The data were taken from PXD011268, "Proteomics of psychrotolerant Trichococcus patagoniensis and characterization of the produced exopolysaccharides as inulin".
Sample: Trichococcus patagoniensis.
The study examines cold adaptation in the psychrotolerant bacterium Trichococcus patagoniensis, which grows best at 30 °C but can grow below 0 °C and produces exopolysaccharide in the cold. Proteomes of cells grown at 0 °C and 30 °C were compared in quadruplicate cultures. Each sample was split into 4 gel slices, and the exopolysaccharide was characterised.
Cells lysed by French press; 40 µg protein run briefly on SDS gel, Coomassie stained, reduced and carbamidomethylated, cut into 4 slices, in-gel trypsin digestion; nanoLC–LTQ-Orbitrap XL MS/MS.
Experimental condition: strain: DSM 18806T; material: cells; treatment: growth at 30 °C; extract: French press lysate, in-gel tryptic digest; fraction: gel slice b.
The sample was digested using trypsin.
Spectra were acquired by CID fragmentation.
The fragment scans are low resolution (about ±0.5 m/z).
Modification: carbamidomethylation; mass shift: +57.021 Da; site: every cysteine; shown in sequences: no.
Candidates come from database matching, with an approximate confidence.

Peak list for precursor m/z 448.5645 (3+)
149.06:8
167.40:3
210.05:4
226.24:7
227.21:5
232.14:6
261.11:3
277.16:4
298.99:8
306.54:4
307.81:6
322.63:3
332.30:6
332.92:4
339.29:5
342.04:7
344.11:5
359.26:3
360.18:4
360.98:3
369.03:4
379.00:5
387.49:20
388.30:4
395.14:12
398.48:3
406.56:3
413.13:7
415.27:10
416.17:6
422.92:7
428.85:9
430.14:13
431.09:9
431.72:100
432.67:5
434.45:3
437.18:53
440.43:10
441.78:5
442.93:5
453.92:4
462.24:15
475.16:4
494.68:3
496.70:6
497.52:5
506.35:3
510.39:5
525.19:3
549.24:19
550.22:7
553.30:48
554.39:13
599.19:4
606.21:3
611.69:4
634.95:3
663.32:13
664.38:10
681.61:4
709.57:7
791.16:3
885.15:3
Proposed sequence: RAAYSNKGTYGR
How sure: high
Molecular formula: C57H90N20O18; Explained intensity: 27%; Bonds covered: 6 of 11; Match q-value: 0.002; Protein: Bifunctional NAD(P)H-hydrate repair enzyme (nnrE, A0A2T5IPM2); Species: Trichococcus patagoniensis; Order taken from the database: R1-Y4, G8-T9, G11-R12
Peak identities: y5+ = 553.30; b7-H2O++ = 387.49; b5+ = 549.24; b4+ = 462.24; y5+ M+1 = 554.39; b6+ = 663.32; y3+ = 395.14; b5+ M+1 = 550.22; y2+ = 232.14; y8++ = 441.78